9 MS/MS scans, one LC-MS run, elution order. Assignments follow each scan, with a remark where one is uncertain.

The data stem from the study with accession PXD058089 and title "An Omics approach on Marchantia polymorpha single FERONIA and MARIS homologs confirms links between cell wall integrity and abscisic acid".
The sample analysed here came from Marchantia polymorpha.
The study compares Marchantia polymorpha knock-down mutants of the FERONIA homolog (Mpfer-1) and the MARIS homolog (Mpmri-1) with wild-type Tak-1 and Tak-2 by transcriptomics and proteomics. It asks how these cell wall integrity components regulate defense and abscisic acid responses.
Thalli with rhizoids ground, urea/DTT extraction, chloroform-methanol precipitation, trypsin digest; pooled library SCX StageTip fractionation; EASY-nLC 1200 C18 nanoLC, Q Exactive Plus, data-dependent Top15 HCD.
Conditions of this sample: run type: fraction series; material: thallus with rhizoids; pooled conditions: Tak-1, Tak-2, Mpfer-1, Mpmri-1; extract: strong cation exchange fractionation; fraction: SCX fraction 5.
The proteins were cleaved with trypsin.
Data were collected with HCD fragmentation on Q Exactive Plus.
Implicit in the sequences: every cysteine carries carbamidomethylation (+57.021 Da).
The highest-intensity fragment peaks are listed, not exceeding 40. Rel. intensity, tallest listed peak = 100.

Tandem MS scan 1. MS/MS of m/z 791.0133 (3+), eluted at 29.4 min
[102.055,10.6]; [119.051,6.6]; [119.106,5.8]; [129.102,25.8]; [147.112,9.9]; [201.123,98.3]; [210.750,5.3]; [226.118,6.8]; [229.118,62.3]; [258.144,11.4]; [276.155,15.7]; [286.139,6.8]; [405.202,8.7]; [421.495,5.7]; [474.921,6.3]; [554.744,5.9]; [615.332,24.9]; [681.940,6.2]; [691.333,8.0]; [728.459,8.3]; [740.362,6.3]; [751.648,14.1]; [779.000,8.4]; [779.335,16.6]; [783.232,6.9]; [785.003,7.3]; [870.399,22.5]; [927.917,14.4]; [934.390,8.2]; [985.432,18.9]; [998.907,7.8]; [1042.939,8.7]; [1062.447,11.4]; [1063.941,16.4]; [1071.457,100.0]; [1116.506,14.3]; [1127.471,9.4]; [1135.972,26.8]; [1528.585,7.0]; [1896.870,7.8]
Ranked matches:
- VEGDDDGTEAHKNEEEPLEEK selected as M+1 [99%]
Calculated mass: 2369.0143 Da | Neutral mass: 2370.018 Da (M+1 peak)
Ions assigned: 102.055 -> imm E | 129.102 -> y1-H2O | 147.112 -> y1 | 201.123 -> a2 | 229.118 -> b2 | 258.144 -> a3 | 276.155 -> y2 | 286.139 -> b3 | 405.202 -> y3 | 615.332 -> y5 | 691.333 -> y11++ | 785.003 -> p-NH3+++ | 870.399 -> y15++ | 927.917 -> y16++ | 985.432 -> y17++ | 1042.939 -> y18++ | 1062.447 -> y19-H2O++ | 1071.457 -> y19++ | 1116.506 -> y9 | 1127.471 -> y20-NH3++ | 1135.972 -> y20++

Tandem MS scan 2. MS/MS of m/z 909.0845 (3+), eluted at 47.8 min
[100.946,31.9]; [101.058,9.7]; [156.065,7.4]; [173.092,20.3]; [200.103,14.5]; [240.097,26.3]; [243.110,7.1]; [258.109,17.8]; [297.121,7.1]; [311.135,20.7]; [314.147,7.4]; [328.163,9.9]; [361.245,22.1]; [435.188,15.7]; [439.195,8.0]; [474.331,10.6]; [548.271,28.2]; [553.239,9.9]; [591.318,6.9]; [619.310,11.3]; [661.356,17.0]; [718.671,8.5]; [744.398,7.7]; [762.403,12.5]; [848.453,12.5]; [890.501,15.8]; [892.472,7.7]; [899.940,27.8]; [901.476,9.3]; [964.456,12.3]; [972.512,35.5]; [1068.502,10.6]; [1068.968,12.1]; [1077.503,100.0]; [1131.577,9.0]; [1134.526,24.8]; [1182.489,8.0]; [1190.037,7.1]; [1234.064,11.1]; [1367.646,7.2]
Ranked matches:
- EQAQNPEESSASVEEHPTSSPLSQR selected as M+1 [90%]
Calculated mass: 2723.2271 Da | Source protein: AIG1-type G domain-containing protein (AXG93_3296s1110, A0A176WM66) | Location: 612-636 | Taxon: Marchantia polymorpha | Neutral mass: 2724.232 Da (M+1 peak)
Ions assigned: 200.103 -> int(QA) | 240.097 -> b2-H2O | 243.110 -> int(QN) | 258.109 -> b2 | 311.135 -> b3-H2O | 314.147 -> int(AQN) | 328.163 -> int(QAQ) | 439.195 -> b4-H2O | 553.239 -> b5-H2O | 899.940 -> y17++ | 964.456 -> y18++ | 972.512 -> y9 | 1068.502 -> y20-H2O++ | 1077.503 -> y20++ | 1134.526 -> y21++ | 1190.037 -> y22-NH3++ | 1234.064 -> y23++ | 1367.646 -> y12

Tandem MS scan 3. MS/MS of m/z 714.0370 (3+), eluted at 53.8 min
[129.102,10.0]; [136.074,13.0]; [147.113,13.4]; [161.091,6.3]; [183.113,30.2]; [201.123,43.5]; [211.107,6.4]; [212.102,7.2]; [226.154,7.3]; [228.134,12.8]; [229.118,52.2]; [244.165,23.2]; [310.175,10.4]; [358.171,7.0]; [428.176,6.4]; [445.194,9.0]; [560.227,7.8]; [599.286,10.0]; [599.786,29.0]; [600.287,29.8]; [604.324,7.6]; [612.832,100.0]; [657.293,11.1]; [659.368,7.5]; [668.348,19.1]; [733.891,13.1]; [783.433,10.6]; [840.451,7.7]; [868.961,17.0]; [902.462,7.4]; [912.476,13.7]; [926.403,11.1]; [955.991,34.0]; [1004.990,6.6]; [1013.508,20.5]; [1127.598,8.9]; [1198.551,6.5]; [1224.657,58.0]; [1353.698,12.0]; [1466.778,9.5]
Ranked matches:
- LDSSGNVIEPPKQDTINSPK selected as M+1 [99%]
Calculated mass: 2138.0855 Da | Source protein: Endoplasmic reticulum vesicle transporter C-terminal domain-containing protein (AXG93_2018s1530, A0A176WFT5) | Location: 108-127 | Taxon: Marchantia polymorpha | Neutral mass: 2139.089 Da (M+1 peak)
Ions assigned: 129.102 -> y1-H2O | 147.113 -> y1 | 201.123 -> a2 | 211.107 -> b2-H2O | 226.154 -> y2-H2O | 228.134 -> int(IN) | 229.118 -> b2 | 244.165 -> y2 | 358.171 -> int(SGNV) | 604.324 -> y11-NH3++ | 612.832 -> y11++ | 659.368 -> y6 | 668.348 -> y12-H2O++ | 733.891 -> y13++ | 783.433 -> y14++ | 840.451 -> y15++ | 868.961 -> y16++ | 902.462 -> y8 | 912.476 -> y17++ | 955.991 -> y18++ | 1004.990 -> y19-NH3++ | 1013.508 -> y19++ | 1127.598 -> y10 | 1224.657 -> y11 | 1353.698 -> y12 | 1466.778 -> y13

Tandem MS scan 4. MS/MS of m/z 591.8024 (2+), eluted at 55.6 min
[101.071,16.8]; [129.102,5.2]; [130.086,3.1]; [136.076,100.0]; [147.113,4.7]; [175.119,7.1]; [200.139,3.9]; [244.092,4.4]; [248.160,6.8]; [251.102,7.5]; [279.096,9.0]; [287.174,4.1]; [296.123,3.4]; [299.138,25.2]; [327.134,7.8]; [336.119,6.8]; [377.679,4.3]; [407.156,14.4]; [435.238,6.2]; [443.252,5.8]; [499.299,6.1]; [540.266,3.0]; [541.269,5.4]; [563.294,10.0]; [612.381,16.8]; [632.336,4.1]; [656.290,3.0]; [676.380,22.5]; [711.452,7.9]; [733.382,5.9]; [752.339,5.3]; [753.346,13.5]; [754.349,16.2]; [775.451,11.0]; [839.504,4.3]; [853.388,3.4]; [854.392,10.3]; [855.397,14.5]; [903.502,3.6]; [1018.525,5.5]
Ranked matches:
- YDQVLQM(ox)IR selected as M+1 [99%]
Calculated mass: 1180.5910 Da | Neutral mass: 1181.590 Da (M+1 peak)
Ions assigned: 101.071 -> imm Q | 136.076 -> imm Y | 175.119 -> y1 | 244.092 -> int(DQ) | 251.102 -> a2 | 279.096 -> b2 | 407.156 -> b3 | 435.238 -> y3 | 499.299 -> y4-CH4SO | 563.294 -> y4 | 612.381 -> y5-CH4SO | 676.380 -> y5 | 711.452 -> y6-CH4SO | 775.451 -> y6 | 839.504 -> y7-CH4SO | 903.502 -> y7 | 1018.525 -> y8

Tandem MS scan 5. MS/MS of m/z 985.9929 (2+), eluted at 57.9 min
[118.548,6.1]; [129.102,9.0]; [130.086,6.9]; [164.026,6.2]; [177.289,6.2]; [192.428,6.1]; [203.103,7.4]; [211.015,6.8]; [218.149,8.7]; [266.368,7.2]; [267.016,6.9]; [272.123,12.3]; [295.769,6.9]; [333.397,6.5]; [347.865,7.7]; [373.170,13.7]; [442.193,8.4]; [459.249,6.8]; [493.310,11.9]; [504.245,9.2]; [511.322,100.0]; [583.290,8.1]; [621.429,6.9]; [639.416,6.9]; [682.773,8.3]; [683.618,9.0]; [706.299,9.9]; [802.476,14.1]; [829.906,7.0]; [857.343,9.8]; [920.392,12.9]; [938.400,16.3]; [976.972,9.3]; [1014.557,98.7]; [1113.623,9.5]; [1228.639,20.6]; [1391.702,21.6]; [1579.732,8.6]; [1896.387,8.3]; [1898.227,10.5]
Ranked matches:
- TTSTSTYDVPDYKPPVAK selected as M+1 [99%]
Calculated mass: 1968.9680 Da | Source protein: Galactosyl transferase GMA12/MNN10 family protein (AXG93_4079s1060, A0A176VTF4) | Location: 4-21 | Taxon: Marchantia polymorpha | Neutral mass: 1969.971 Da (M+1 peak)
Ions assigned: 129.102 -> y1-H2O | 130.086 -> y1-NH3 | 203.103 -> b2 | 218.149 -> y2 | 272.123 -> b3-H2O | 373.170 -> b4-H2O | 504.245 -> int(PDYK) | 511.322 -> y5 | 639.416 -> y6 | 802.476 -> y7 | 857.343 -> b8 | 938.400 -> b9-H2O | 976.972 -> p-NH3++ | 1014.557 -> y9 | 1113.623 -> y10 | 1228.639 -> y11 | 1391.702 -> y12

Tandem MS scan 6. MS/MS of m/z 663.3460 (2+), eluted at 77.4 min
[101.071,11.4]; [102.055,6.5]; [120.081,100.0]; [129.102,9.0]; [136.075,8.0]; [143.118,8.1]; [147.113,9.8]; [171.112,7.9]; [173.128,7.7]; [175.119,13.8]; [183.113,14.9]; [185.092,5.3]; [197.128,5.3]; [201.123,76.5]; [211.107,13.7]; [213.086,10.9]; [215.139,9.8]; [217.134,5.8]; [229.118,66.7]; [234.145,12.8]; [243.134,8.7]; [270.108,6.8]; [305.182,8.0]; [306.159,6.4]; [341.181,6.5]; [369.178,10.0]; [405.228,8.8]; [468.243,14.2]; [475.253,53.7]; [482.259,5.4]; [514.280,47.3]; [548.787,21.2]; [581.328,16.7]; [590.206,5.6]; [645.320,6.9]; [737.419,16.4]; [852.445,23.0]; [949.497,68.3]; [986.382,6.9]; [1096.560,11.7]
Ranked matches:
- EVFPDGVLYASK selected as M+1 [99%]
Calculated mass: 1323.6711 Da | Source protein: Serine decarboxylase (AXG93_1420s1010, A0A176VWP5) | Location: 214-225 | Taxon: Marchantia polymorpha | Neutral mass: 1324.677 Da (M+1 peak)
Ions assigned: 102.055 -> a1 | 120.081 -> imm F | 129.102 -> y1-H2O | 136.075 -> imm Y | 147.113 -> y1 | 185.092 -> int(PD-CO) | 201.123 -> a2 | 211.107 -> b2-H2O | 213.086 -> int(PD) | 229.118 -> b2 | 234.145 -> y2 | 270.108 -> int(PDG) | 305.182 -> y3 | 369.178 -> int(PDGV) | 468.243 -> y4 | 475.253 -> y9++ | 482.259 -> int(PDGVL) | 548.787 -> y10++ | 581.328 -> y5 | 645.320 -> int(PDGVLY) | 737.419 -> y7 | 852.445 -> y8 | 949.497 -> y9 | 1096.560 -> y10

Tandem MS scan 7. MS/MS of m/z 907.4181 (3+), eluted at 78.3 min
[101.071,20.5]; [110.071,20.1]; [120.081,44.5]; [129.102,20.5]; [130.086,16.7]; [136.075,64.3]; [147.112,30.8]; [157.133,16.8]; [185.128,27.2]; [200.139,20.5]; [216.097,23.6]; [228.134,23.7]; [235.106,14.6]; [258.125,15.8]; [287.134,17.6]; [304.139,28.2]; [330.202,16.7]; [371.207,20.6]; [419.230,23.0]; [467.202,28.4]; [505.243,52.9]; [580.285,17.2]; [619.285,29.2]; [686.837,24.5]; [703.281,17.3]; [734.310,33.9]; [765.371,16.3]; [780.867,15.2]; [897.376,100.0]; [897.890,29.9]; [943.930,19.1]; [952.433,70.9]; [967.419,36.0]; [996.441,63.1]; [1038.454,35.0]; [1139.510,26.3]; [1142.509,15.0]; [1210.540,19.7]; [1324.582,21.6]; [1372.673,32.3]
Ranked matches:
- LAFSPSSQQN(deam)GLTGNGYVYDNPCTK selected as M+1 [55%]
- LAFSPSSQQNGLTGN(deam)GYVYDNPCTK selected as M+1 [30%]
Neutral mass: 2719.232 Da (M+1 peak)
Ions assigned for the first candidate: 101.071 -> imm Q | 120.081 -> imm F | 129.102 -> y1-H2O | 130.086 -> y1-NH3 | 136.075 -> imm Y | 147.112 -> y1 | 157.133 -> a2 | 185.128 -> b2 | 216.097 -> int(SQ) | 235.106 -> int(FS) | 419.230 -> b4 | 505.243 -> y4 | 619.285 -> y5 | 734.310 -> y6 | 897.376 -> y7 | 996.441 -> y8

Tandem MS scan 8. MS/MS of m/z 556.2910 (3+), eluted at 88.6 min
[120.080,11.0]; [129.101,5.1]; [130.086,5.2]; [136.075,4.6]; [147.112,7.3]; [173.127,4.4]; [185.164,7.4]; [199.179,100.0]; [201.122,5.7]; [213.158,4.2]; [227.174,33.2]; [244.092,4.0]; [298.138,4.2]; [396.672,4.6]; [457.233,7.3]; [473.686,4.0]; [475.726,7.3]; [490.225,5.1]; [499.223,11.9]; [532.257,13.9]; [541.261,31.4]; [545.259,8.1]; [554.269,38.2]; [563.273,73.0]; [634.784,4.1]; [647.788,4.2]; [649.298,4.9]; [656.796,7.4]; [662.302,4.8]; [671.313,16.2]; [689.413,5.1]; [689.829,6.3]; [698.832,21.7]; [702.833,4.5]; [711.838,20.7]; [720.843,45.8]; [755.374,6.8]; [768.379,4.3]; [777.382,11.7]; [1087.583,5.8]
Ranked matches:
- LIVTDPDSVLNTLTK with a calcium ion in place of two protons (+37.947 Da); the site is not settled [40%]
Neutral mass: 1665.851 Da
Ions assigned: 129.101 -> y1-H2O | 130.086 -> y1-NH3 | 147.112 -> y1 | 173.127 -> int(VT-CO) | 185.164 -> int(IV-CO) | 199.179 -> a2 | 201.122 -> int(VT) | 213.158 -> int(IV) | 227.174 -> b2 | 554.269 -> y10-H2O++ | 563.273 -> y10++ | 662.302 -> y12-H2O++ | 671.313 -> y12++ | 689.413 -> y6 | 711.838 -> y13-H2O++ | 720.843 -> y13++ | 768.379 -> y14-H2O++ | 777.382 -> y14++

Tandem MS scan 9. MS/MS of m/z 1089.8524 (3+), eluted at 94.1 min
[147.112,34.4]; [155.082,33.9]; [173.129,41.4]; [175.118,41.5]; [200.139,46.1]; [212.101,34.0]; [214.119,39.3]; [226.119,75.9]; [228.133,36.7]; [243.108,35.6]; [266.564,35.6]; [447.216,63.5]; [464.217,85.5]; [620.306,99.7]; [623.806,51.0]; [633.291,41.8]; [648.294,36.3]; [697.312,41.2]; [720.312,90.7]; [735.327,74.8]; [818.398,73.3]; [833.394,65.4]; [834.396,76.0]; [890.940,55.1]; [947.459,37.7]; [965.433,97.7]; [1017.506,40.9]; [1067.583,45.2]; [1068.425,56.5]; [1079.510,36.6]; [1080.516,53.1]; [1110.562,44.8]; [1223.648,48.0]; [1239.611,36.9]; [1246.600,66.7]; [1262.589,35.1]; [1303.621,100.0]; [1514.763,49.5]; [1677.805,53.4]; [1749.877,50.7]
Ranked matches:
- TM(ox)QTAVGIFGGEDIVNGADAGPALMVDGVGMEK selected as M+1 [80%]
- TM(ox)QTAVGIFGGEDIVN(deam)GADAGPALMVDGVGMEK [5%]
Source protein: Phosphoglycerate mutase-like protein (Mp_7g10690, A0AAF6BY64) | Location: 156-188 | Taxon: Marchantia polymorpha | Neutral mass: 3266.535 Da (M+1 peak)
Ions assigned for the first candidate: 147.112 -> y1 | 155.082 -> int(GP) | 214.119 -> int(VN) | 226.119 -> int(AGP) | 228.133 -> int(AVG) | 243.108 -> int(NGA) | 464.217 -> y4 | 620.306 -> y6 | 623.806 -> y12++ | 648.294 -> b6 | 735.327 -> y7 | 818.398 -> b8 | 834.396 -> y8 | 947.459 -> b9-H2O | 965.433 -> y9 | 1079.510 -> b11 | 1080.516 -> b11 isotope | 1246.600 -> y12 | 1303.621 -> y13